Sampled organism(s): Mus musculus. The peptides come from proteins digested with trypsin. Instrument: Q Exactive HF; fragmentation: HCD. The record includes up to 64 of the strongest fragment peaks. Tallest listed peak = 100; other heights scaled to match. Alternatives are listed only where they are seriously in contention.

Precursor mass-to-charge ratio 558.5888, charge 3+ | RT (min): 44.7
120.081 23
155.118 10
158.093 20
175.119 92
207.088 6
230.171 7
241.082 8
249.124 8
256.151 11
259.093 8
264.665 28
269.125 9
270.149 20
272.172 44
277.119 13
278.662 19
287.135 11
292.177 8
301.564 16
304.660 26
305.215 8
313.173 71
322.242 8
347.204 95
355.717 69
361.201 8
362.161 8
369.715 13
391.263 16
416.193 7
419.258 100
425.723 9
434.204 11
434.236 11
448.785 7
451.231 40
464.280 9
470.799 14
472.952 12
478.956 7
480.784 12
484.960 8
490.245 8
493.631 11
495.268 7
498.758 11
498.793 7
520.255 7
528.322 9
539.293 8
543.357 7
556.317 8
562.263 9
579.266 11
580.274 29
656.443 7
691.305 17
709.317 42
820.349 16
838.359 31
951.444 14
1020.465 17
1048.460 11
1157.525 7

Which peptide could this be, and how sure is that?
{"[TMTpro]-NHS[Phospho]LEEEFER": "very strong"}

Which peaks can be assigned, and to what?
120.08 imm(F) | 158.09 y1-NH3 | 175.12 y1 | 241.08 internal EE-H2O | 249.12 internal EF-CO | 259.09 internal EE | 270.15 b2-NH3++ | 277.12 internal EF | 278.66 b2++ | 287.14 y2-NH3 | 305.22 intact tag | 313.17 b3-H3PO4++ | 362.16 b3++ | 369.72 b4-H3PO4++ | 391.26 a1 | 419.26 b1 | 434.20 y3-NH3 | 434.24 b5-H3PO4++ | 451.23 y3 | 498.76 b6-H3PO4++ | 528.32 a2 | 539.29 b2-NH3 | 556.32 b2 | 562.26 y4-H2O | 579.27 y9-H3PO4++ | 580.27 y4 | 691.31 y5-H2O | 709.32 y5 | 820.35 y6-H2O | 838.36 y6 | 951.44 y7 | 1020.47 y8-H3PO4 | 1157.53 y9-H3PO4

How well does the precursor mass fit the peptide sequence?
Calculation gives m/z 558.5879, hence an error of +1.6 ppm.

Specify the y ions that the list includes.
y1, y3, y4, y5, y6 and y7.

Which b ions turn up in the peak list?
b1, b2 and b3.

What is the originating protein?
PEX5-related protein (Pex5l, Q8C437), residues 200 to 209.